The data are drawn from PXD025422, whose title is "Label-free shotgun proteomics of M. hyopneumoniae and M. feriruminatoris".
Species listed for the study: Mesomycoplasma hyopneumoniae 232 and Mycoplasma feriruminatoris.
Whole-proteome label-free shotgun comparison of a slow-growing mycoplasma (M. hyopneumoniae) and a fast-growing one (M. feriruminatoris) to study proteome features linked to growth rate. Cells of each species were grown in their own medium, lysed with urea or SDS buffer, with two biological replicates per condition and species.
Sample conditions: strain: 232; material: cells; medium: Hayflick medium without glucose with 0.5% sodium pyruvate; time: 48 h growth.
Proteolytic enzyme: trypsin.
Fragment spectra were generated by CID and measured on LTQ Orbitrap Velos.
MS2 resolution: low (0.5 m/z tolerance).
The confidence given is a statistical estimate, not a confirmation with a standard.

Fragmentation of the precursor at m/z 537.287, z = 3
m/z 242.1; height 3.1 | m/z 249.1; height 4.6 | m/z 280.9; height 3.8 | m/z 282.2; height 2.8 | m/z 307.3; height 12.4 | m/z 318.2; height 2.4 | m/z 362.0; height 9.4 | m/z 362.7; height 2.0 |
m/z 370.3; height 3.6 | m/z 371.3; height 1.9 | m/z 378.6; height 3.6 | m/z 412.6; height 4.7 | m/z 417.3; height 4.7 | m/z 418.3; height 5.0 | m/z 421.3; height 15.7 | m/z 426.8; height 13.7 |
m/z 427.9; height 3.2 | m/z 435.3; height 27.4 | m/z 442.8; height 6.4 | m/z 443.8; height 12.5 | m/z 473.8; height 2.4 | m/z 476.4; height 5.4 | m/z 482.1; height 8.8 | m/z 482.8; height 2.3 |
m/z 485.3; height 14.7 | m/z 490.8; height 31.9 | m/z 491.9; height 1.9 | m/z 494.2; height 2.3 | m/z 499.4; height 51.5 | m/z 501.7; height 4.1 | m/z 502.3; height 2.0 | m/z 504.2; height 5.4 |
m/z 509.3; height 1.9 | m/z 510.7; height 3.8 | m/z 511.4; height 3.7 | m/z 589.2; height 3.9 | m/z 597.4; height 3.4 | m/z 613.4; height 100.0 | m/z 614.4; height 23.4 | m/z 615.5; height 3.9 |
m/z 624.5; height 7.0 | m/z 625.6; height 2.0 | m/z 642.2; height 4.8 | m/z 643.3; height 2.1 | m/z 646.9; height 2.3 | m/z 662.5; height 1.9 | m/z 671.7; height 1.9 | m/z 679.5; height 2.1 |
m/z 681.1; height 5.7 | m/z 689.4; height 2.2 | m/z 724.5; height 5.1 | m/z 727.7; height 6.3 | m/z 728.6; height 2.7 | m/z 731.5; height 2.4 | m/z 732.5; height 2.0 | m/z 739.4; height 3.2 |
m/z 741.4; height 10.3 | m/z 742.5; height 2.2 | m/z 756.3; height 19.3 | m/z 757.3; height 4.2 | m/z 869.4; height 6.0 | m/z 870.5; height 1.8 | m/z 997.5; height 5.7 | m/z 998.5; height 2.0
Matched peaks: y3 +GNK (318.2), y4 +V (417.3), y6 +PV (613.4), y6^2 (307.3), y7 +Q (741.4), b5 (642.2), b6 +N (756.3), b7 +I (869.4), b7^2 (435.3), b8 +Q (997.5), b8^2 (499.4), b10^2 +PV (597.4), b11^2 +V (646.9), b5 M+1 (643.3), y7 M+1 (742.5), b6 M+1 (757.3), b7 M+1 (870.5), b8 M+1 (998.5)
Top hit: NYHNLNIQPVVGNK
Est. probability: 0.99
Modified residues: none
Formula: C71H112N22O21
Intensity explained: 50%
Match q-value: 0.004
Protein match: PDxFFG protein (mhp165, Q601N7)
Position in protein: 1804-1817
Observed mass: 1608.839 Da
Order not shown by the fragments: N1-L5, P9-V10, G12-K14